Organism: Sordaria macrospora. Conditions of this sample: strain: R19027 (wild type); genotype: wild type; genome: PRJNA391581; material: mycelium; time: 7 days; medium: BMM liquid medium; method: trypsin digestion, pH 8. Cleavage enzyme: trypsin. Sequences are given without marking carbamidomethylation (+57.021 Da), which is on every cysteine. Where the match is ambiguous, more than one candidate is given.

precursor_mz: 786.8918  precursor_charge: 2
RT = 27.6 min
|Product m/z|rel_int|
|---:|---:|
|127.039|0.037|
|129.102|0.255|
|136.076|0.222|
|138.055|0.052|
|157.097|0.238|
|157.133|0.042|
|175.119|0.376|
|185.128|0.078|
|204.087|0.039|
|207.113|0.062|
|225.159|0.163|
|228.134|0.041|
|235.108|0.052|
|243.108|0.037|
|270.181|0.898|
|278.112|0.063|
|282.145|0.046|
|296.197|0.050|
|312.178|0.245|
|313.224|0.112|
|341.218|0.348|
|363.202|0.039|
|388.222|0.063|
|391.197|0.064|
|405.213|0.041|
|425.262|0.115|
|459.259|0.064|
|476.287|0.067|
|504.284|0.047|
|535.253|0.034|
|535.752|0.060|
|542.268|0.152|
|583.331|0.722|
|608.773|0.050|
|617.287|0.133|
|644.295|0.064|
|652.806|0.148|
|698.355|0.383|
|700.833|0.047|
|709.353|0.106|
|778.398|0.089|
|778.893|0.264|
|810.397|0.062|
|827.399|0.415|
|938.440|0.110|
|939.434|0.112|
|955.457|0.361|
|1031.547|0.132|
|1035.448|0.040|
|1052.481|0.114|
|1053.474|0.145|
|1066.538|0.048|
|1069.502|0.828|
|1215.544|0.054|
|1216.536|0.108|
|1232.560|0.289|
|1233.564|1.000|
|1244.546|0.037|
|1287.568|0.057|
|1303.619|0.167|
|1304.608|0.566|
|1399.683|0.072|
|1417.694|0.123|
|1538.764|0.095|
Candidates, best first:
#1 GVLAYNQEDGTLHR, probability 99%
Mods: none
Molecular formula: C67H105N21O23
Error: -0.1 ppm
Share of listed intensity explained: 58%
Protein match: Succinate dehydrogenase [ubiquinone] flavoprotein subunit, mitochondrial (SMACR_01605, A0A8S9A099)
Residues: 234-247
Neutral mass: 1571.769 Da
Peak labels: 129.102 [a2]; 136.076 [immonium Y]; 157.097 [b2]; 157.133 [int(LA-CO)]; 175.119 [y1]; 185.128 [int(LA)]; 207.113 [int(AY-CO)]; 235.108 [int(AY)]; 243.108 [int(NQ)]; 270.181 [b3]; 278.112 [int(YN)]; 312.178 [y2]; 313.224 [a4]; 341.218 [b4]; 425.262 [y3]; 476.287 [a5]; 504.284 [b5]; 535.253 [y9++]; 583.331 [y5]; 698.355 [y6]; 827.399 [y7]; 955.457 [y8]; 1052.481 [y9-NH3]; 1069.502 [y9]; 1215.544 [y10-NH3]; 1232.560 [y10]